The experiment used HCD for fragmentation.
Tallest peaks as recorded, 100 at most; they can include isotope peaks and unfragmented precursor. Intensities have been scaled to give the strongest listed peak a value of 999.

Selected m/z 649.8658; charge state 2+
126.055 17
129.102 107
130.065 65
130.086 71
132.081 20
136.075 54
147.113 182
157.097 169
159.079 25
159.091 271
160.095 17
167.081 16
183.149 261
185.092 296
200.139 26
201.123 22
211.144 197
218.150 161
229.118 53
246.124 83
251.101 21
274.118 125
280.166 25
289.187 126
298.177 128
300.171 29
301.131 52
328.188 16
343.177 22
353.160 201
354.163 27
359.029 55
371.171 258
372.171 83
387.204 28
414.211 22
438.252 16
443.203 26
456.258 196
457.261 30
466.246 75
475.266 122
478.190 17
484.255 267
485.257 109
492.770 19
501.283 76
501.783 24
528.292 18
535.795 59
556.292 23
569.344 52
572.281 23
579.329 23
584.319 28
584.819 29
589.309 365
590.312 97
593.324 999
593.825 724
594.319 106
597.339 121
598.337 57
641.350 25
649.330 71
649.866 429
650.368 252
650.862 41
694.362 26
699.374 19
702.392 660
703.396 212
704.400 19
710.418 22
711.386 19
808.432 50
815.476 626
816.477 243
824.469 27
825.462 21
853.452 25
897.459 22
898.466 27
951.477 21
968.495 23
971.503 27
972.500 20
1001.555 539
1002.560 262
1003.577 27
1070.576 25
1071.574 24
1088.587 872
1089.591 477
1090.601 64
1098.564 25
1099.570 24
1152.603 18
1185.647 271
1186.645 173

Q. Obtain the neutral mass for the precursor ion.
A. By the relation M = (m/z − 1.00728) × 2, M is 1297.717 Da.

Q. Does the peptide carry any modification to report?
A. No.

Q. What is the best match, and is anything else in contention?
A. IPSWLINWAAK
How sure: 99%

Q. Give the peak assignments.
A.
593.324  y10++
1088.587  y9
593.825  y10++ isotope
702.392  y6
815.476  y7
1001.555  y8
1089.591  y9 isotope
649.866  parent++
589.309  y5
185.092  PS internal
159.091  immonium W
1185.647  y10
484.255  b4
1002.560  y8 isotope
183.149  a2
371.171  PSW internal
650.368  parent++ isotope
816.477  y7 isotope
703.396  y6 isotope
353.160  PSW-H2O internal
211.144  b2
456.258  a4
147.113  y1
1186.645  y10 isotope
157.097  PS-CO internal
218.150  y2
298.177  b3
289.187  y3
274.118  SW internal
475.266  y4
597.339  b5
485.257  b4 isotope
129.102  y1-H2O
590.312  y5 isotope
372.171  PSW internal isotope
246.124  SW-CO internal
501.283  y8++
466.246  b4-H2O
130.086  y1-NH3
1090.601  y9 2nd isotope
535.795  y9-H2O++
598.337  b5 isotope
301.131  NW internal
569.344  a5
457.261  a4 isotope
584.819  y10-H2O++ isotope
300.171  WL internal
387.204  SWL internal
584.319  y10-H2O++
354.163  PSW-H2O internal isotope
824.469  b7
200.139  y2-H2O
443.203  NWAA internal
280.166  b3-H2O
1070.576  y9-H2O
641.350  parent-NH3++
501.783  y8++ isotope
1071.574  y9-H2O isotope
579.329  b5-H2O
572.281  y5-NH3
710.418  b6
414.211  INW internal
201.123  y2-NH3
492.770  y8-NH3++
704.400  y6 2nd isotope
711.386  PSWLIN internal
160.095  immonium W isotope
167.081  PS-H2O internal